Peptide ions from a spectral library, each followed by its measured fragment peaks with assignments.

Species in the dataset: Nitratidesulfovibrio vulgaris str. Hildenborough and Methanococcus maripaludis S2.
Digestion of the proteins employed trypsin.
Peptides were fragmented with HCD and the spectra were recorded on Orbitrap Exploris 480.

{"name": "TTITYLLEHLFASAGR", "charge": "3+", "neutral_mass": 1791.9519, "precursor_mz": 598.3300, "mz": [739.398, 608.319, 858.462, 987.506, 721.403, 688.873, 175.108, 203.104, 607.340, 795.941, 130.087, 1100.590, 461.248, 378.205, 550.798, 265.119, 185.093, 298.178, 187.145, 429.735, 157.097, 110.072, 237.125, 390.209, 120.082, 215.141, 136.076, 1213.674, 360.194, 491.290, 870.473, 277.155, 494.258, 730.389, 380.196, 485.252, 249.162, 757.396, 226.156, 948.439, 303.180, 826.390, 787.441, 688.345, 399.227, 752.861, 842.486, 846.467, 112.077, 159.077, 417.235, 577.975, 493.278, 656.350, 1019.480, 739.228, 232.141, 769.431, 129.103, 1377.732, 983.562, 577.648, 184.074, 251.154], "intensity": [999, 864, 646, 619, 613, 585, 577, 577, 504, 477, 454, 424, 333, 326, 326, 303, 288, 282, 270, 265, 211, 176, 167, 167, 162, 156, 154, 140, 133, 133, 131, 130, 107, 103, 85, 84, 82, 81, 69, 66, 65, 64, 63, 63, 62, 61, 60, 57, 53, 53, 53, 52, 49, 49, 49, 49, 48, 47, 47, 46, 46, 45, 45, 44], "ion": ["y13++", "y6", "y8", "y9", "y7", "y12++", "a2", "b2", "y11++", "y14++", "", "y10", "y5", "internal ITY", "y10++", "internal TY", "b2-H2O", "b3-H2O", "internal TI-CO", "y8++", "", "imm. H", "internal TY-CO", "y4", "imm. F", "internal TI", "imm. Y", "y11", "internal ITY-H2O", "internal ITYL", "", "internal YL", "y9++", "y13-H2O++", "internal LEH", "y9-H2O++", "internal YL-CO", "", "", "", "y3", "", "", "", "b4-H2O", "", "", "y15++", "", "internal AS", "b4", "", "internal LLEH", "", "", "", "y2", "", "", "", "", "", "", "internal HL"]}
Probability correct: 99%

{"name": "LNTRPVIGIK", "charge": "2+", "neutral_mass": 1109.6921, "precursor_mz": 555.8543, "mz": [851.513, 129.102, 147.113, 936.601, 964.598, 130.086, 794.491, 317.219, 681.407, 766.499, 697.826, 136.076, 426.260, 292.166, 193.095, 485.283, 890.470, 626.426, 260.197, 883.577, 499.310, 120.081, 110.071, 546.858, 185.165, 653.411, 262.121, 294.182, 997.629, 430.305, 143.118, 504.794, 175.120, 407.194, 228.134, 115.086, 453.274, 982.595, 340.188, 640.314, 183.114, 841.375, 215.140, 823.518, 738.433, 143.082, 480.742, 393.180, 868.490, 157.134, 171.114, 527.276, 747.366, 757.407, 201.124, 187.144, 213.161, 244.168, 383.754, 917.994, 980.588, 982.022, 327.209, 838.358], "intensity": [999, 772, 723, 554, 551, 346, 201, 192, 155, 154, 128, 124, 119, 114, 108, 106, 103, 100, 91, 90, 89, 85, 81, 81, 77, 77, 76, 74, 72, 71, 71, 70, 65, 65, 64, 61, 59, 57, 53, 52, 51, 48, 47, 46, 44, 43, 42, 41, 41, 40, 38, 38, 37, 35, 35, 34, 33, 32, 32, 32, 32, 32, 32, 32], "ion": ["b8", "y1-H2O", "y1", "a9", "b9", "y1-NH3", "b7", "y3", "b6", "a7", "", "", "b8++", "", "", "b4", "", "y6", "y2", "y8", "y9++", "", "", "", "internal VI-CO", "a6", "", "", "y9", "y4", "internal IG-CO", "", "", "", "b2", "", "", "", "", "", "", "", "", "a8", "", "", "", "", "", "", "internal IG", "", "", "", "", "", "internal VI", "", "", "", "y9-NH3", "", "", ""]}
Probability correct: 99%

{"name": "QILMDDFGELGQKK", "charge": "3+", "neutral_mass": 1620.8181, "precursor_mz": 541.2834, "mz": [850.404, 203.122, 155.118, 981.443, 357.251, 849.404, 120.081, 759.438, 568.784, 129.103, 634.304, 735.375, 157.134, 104.053, 698.322, 620.348, 147.113, 231.117, 214.155, 573.377, 460.285, 197.129, 690.843, 734.378, 453.758, 1136.568, 185.129, 205.117, 217.139, 535.278, 619.347, 980.445, 102.055, 130.086, 653.831, 511.272, 872.986, 689.354, 247.076, 906.503, 472.274, 169.134, 110.072, 362.103, 173.129, 275.209, 1021.544, 1040.551, 685.403, 196.145, 941.451, 493.159, 1137.556, 799.420, 211.145, 136.076, 203.145, 484.216, 231.062, 583.294, 338.210, 183.149, 612.622, 101.071], "intensity": [999, 698, 592, 501, 445, 380, 214, 208, 187, 174, 166, 153, 142, 132, 131, 131, 128, 125, 116, 115, 111, 108, 101, 99, 98, 92, 84, 82, 80, 80, 73, 73, 62, 60, 59, 52, 52, 51, 51, 49, 49, 48, 47, 47, 45, 44, 43, 43, 43, 42, 42, 40, 39, 39, 39, 39, 38, 37, 37, 37, 37, 35, 34, 33], "ion": ["", "", "", "", "", "", "imm. F", "y7", "y10++", "y1-H2O", "y11++", "", "", "imm. M", "b6-H2O", "", "y1", "", "a2", "y5", "y4", "", "y12++", "", "y8++", "y10", "", "", "", "parent-H2O+++", "", "", "imm. E", "y1-NH3", "", "y9++", "", "", "", "y8", "", "", "", "internal MDD", "", "y2", "y9", "", "", "", "", "", "", "", "", "", "", "", "", "b5-H2O", "b3-NH3", "", "", "a1"]}
Probability correct: 99%